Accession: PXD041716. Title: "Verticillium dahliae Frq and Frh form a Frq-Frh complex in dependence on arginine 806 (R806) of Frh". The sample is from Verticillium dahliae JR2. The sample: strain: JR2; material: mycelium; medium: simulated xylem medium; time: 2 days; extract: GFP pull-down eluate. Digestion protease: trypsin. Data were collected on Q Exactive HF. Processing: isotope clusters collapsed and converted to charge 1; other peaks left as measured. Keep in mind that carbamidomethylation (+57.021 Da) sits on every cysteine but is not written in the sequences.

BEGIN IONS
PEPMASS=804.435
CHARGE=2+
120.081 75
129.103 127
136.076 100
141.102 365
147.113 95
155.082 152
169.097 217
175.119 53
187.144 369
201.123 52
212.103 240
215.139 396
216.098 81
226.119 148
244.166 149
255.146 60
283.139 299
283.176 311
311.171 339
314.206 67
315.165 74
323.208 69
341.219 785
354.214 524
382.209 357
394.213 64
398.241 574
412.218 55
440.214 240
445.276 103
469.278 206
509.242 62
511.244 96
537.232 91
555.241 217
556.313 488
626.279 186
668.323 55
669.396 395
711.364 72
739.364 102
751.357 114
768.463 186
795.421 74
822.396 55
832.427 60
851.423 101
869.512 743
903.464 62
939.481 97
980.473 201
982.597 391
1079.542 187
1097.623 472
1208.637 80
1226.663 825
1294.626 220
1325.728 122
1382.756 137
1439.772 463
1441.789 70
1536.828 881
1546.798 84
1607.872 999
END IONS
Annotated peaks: y1-H2O 129.103; a2 141.102; y1 147.113; internal PG 155.082; b2 169.097; internal IT-CO 187.144; internal TV 201.123; internal PGG 212.103; internal IT 215.139; internal SAG 216.098; b3 226.119; y2 244.166; a4 255.146; b4 283.139; internal PGGV 311.171; internal ITV 314.206; y3-H2O 323.208; y3 341.219; a5 354.214; b5 382.209; y4 398.241; internal PGGVE 440.214; y5 469.278; internal PGGVED 555.241; y6 556.313; b7 626.279; y7 669.396; a8 711.364; b8 739.364; y8 768.463; b9-H2O 822.396; y9 869.512; b10 939.481; y10 982.597; y11 1097.623; y12 1226.663; y13 1325.728; y14 1382.756; y15 1439.772; y16 1536.828; parent 1607.872
Likeliest peptide: APGGVEDITVISAGPPK [99%]
Modified residues: none | Calculated monoisotopic mass: 1606.8566 Da | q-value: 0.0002 | Observed mass: 1606.855 Da | Stretches of unproven order: none